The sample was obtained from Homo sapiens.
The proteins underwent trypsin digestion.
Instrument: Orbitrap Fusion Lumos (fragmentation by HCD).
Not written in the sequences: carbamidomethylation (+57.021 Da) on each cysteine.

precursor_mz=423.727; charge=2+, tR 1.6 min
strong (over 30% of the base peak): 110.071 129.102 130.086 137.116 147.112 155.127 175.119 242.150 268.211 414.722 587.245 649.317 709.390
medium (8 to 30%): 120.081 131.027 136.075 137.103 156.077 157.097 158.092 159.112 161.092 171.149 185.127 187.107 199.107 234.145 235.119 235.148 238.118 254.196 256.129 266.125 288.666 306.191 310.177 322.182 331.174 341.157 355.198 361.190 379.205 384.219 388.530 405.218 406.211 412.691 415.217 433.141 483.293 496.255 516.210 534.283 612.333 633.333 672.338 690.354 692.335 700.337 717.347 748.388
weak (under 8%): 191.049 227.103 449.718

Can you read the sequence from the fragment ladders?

Since the precursor at m/z 423.727 has charge 2+, its neutral mass is 845.439 Da.

y series, C-terminal end first, starting from the mass of water plus a proton (19.018):
y1 185.127: +166.109 = R(+10.01)
y3 384.219: +199.092 = a gap, perhaps A + Q
y4 483.293: +99.074 = V
y5 612.333: +129.040 = E
y6 709.390: +97.057 = P
MH+ minus the last y ion: 137.06 = H

Sequence with mass gaps: HPEV[199.092]R[Label:13C(6)15N(4)].

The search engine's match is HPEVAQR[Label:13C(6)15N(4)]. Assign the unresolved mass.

- AQ: calculated 199.096, observed 199.092
The whole peptide comes to 845.438 Da, against 845.439 measured.

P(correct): 98%
Peak identities: 110.07: immonium H, 185.13: y1, 235.12: b2, 242.15: y4^2+, 355.20: y6^2+, 384.22: y3, 414.72: prec-H2O^2+, 415.22: prec-NH3^2+, 483.29: y4, 612.33: y5, 709.39: y6